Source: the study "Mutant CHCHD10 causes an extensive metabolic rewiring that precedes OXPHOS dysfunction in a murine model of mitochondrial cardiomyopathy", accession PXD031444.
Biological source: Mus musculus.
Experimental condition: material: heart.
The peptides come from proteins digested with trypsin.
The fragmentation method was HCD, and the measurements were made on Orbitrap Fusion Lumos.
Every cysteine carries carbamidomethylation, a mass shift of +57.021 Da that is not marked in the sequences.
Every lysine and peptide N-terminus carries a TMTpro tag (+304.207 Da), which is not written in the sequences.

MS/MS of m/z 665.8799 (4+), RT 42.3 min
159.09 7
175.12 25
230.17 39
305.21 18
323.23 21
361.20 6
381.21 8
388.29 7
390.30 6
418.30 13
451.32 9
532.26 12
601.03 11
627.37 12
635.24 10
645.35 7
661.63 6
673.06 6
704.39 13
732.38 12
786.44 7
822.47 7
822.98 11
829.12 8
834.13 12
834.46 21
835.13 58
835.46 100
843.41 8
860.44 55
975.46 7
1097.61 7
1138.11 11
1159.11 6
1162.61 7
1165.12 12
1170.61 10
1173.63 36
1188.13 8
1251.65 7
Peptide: LKNSSDKDQSLGNWR
Confidence: 99%
Modifications: only the fixed ones | Chemical formula: C97[13C]21H193N27[15N]6O35 | Calculated monoisotopic mass: 2659.4863 Da | Bond coverage: 9 of 14 | Species: Mus musculus | Measured neutral mass: 2659.490 Da
Interpreted peaks: 159.09: immonium W, 175.12: y1, 305.21: tag ion, 361.20: y2, 390.30: a1, 418.30: b1, 532.26: y4, 601.03: b8(3+), 627.37: b6(2+), 645.35: y5, 661.63: precursor-17(4+), 704.39: y9(2+), 732.38: y6, 843.41: y7-17, 860.44: y7, 975.46: y8